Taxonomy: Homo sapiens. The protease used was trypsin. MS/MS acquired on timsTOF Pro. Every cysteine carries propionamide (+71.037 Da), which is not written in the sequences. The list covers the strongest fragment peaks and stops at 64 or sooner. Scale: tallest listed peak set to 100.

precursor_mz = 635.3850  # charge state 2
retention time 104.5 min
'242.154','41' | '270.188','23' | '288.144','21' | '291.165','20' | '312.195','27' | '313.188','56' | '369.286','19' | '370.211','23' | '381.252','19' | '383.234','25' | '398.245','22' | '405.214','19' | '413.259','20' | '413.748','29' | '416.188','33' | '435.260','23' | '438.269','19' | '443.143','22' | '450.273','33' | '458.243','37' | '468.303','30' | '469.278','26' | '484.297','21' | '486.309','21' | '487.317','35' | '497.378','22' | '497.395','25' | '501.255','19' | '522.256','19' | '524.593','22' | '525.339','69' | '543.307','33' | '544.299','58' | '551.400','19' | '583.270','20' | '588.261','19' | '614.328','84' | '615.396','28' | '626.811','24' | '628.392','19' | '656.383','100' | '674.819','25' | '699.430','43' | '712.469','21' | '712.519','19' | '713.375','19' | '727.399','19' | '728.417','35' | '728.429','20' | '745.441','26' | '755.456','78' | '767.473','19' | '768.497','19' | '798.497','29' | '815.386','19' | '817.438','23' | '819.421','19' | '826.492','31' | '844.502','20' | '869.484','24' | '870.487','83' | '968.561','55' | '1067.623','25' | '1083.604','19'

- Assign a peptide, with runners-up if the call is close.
  GAIIGLMVGGVVIA, probability 0.99

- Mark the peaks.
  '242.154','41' b_3 | '270.188','23' ? | '288.144','21' ? | '291.165','20' ? | '312.195','27' ? | '313.188','56' int VGGV | '369.286','19' ? | '370.211','23' ? | '381.252','19' ? | '383.234','25' ? | '398.245','22' ? | '405.214','19' ? | '413.259','20' ? | '413.748','29' ? | '416.188','33' ? | '435.260','23' ? | '438.269','19' ? | '443.143','22' ? | '450.273','33' ? | '458.243','37' ? | '468.303','30' ? | '469.278','26' ? | '484.297','21' ? | '486.309','21' ? | '487.317','35' ? | '497.378','22' ? | '497.395','25' ? | '501.255','19' ? | '522.256','19' ? | '524.593','22' ? | '525.339','69' b_6 | '543.307','33' ? | '544.299','58' ? | '551.400','19' ? | '583.270','20' ? | '588.261','19' ? | '614.328','84' ? | '615.396','28' ? | '626.811','24' ? | '628.392','19' ? | '656.383','100' b_7 | '674.819','25' ? | '699.430','43' ? | '712.469','21' ? | '712.519','19' ? | '713.375','19' ? | '727.399','19' ? | '728.417','35' ? | '728.429','20' ? | '745.441','26' y_8 | '755.456','78' b_8 | '767.473','19' ? | '768.497','19' ? | '798.497','29' ? | '815.386','19' ? | '817.438','23' ? | '819.421','19' ? | '826.492','31' ? | '844.502','20' ? | '869.484','24' b_10 | '870.487','83' ? | '968.561','55' b_11 | '1067.623','25' b_12 | '1083.604','19' ?

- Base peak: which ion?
  m/z: 656.383 | Ion: b_7 | Description: the first 7 residues (GAIIGLM), charge 1+

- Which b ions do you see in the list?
  b3, b6, b7, b8, b10, b11 and b12.

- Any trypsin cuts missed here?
  Missed sites: 0.

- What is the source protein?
  Amyloid-beta precursor protein (APP, P05067), residues 700 to 713.